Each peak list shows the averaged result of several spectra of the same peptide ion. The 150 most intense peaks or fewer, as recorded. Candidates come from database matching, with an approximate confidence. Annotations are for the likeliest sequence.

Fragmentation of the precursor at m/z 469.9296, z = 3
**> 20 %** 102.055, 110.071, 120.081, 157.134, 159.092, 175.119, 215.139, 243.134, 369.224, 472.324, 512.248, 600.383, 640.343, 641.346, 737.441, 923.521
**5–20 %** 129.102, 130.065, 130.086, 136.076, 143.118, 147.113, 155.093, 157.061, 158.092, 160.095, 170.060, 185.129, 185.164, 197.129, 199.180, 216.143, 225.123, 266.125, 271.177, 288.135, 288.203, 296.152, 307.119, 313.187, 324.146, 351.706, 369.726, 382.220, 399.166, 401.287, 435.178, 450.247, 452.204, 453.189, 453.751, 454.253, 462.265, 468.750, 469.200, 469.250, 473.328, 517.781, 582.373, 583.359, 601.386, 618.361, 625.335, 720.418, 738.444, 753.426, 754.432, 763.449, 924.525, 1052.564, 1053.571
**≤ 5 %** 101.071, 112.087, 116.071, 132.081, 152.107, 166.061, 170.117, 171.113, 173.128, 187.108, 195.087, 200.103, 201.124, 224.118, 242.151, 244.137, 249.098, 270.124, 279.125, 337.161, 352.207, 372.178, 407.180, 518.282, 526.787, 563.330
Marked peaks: 175.119 -> y1, 288.203 -> y2, 401.287 -> y3, 472.324 -> y4, 600.383 -> y5, 737.441 -> y6, 369.224 -> y6 2+, 923.521 -> y7, 462.265 -> y7 2+, 1052.564 -> y8, 526.787 -> y8 2+, 243.134 -> b2, 158.092 -> y1-NH3, 271.177 -> y2-NH3, 583.359 -> y5-NH3, 720.418 -> y6-NH3, 453.751 -> y7-NH3 2+, 517.781 -> y8-H2O 2+, 225.123 -> b2-H2O, 215.139 -> a2, 157.134 -> internal AL-CO, 185.129 -> internal AL, 200.103 -> internal QA, 266.125 -> internal HQ, 296.152 -> internal WH-CO, 313.187 -> internal QAL, 324.146 -> internal WH, 337.161 -> internal HQA, 372.178 -> internal ELE, 435.178 -> internal EWH-H2O, 450.247 -> internal HQAL, 452.204 -> internal WHQ, 453.189 -> internal EWH, 101.071 -> imm(Q), 102.055 -> imm(E), 110.071 -> imm(H), 112.087 -> imm(R-NH3), 159.092 -> imm(W), 160.095 -> imm(W) isotope, 216.143 -> a2 isotope, 244.137 -> b2 isotope, 369.726 -> y6 2+ isotope, 454.253 -> y7-NH3 2+ isotope, 473.328 -> y4 isotope, 518.282 -> y8-H2O 2+ isotope, 601.386 -> y5 isotope, 738.444 -> y6 isotope, 924.525 -> y7 isotope, 1053.571 -> y8 isotope
Peptide: LELEWHQALLR [very high]
Formula: C65H102N18O17; Calculated mass: 1406.7670 Da; Bond coverage: 9 of 10; Residues the ladder does not order: L1-E2

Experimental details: Sample from Escherichia coli. The spectra were recorded with HCD fragmentation.